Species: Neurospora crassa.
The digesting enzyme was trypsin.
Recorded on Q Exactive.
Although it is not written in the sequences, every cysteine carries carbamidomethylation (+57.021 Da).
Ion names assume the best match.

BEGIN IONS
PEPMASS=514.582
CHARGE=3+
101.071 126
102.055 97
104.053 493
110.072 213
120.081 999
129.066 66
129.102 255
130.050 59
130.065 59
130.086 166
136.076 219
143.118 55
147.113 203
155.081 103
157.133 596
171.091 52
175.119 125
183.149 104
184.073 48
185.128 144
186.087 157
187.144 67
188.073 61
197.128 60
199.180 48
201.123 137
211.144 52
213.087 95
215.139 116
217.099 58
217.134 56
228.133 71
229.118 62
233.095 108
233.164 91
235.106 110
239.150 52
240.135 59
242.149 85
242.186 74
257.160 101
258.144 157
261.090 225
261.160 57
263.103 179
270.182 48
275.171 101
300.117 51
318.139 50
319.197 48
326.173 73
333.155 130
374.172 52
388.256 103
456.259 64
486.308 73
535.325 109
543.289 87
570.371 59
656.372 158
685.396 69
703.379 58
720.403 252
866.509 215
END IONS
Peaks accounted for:
ion	m/z
y1 +K	147.11
y2 +Q	275.17
y3 +L	388.26
y4 +F	535.33
y6 +GQ	720.40
b2 +ME	261.09
b3 +L	374.17
y1-H2O	129.10
y1-NH3	130.09
y2-H2O	257.16
y2-NH3	258.14
y6-NH3	703.38
a2	233.10
int(GQF)	333.16
imm. Q	101.07
imm. E	102.06
imm. M	104.05
imm. F	120.08
Best hit: MELTESMGQFLQK
Confidence in the match: secure
Not ruled out: nothing close
Modifications: none
Theoretical neutral mass: 1540.7266 Da
Intensity explained: 45%
Backbone bonds with an ion: 7 of 12
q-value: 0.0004
Measured neutral mass: 1540.724 Da
Order taken from the database: M1-E2, T4-M7, G8-Q9